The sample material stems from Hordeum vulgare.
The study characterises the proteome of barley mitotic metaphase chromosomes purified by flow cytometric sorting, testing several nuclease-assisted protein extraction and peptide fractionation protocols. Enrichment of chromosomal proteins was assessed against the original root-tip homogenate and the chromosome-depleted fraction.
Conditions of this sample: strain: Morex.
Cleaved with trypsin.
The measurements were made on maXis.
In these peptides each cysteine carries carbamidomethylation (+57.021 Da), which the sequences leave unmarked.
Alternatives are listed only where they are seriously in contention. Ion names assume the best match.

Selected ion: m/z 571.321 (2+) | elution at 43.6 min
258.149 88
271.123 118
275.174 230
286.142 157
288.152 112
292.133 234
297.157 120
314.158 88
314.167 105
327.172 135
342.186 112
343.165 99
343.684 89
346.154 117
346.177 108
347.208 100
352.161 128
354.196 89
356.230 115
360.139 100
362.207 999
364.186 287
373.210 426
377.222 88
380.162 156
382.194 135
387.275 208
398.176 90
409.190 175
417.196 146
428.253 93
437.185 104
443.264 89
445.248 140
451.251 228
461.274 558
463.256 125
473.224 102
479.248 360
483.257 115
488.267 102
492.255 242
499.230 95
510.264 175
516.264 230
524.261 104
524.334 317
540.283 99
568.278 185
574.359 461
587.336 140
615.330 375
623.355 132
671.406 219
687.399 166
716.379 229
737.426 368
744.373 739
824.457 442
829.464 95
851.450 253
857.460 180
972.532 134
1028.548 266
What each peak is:
y2 +QK 275.174
y3 +S 362.207
y4 +V 461.274
y5 +L 574.359
y6 +Y 737.426
y7 +S 824.457
y9 +GF 1028.548
b5 568.278
y2-NH3 258.149
y4-H2O 443.264
a5 540.283
GFS internal 292.133
SYL-H2O internal 346.177
SYL internal 364.186
FSY-H2O internal 380.162
FSY internal 398.176
LVSQ internal 428.253
SYLV internal 463.256
Peptide: IGFSYLVSQK
Confidence in the match: very strong
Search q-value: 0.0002
Residues whose order the peaks leave open: G2-F3, Q9-K10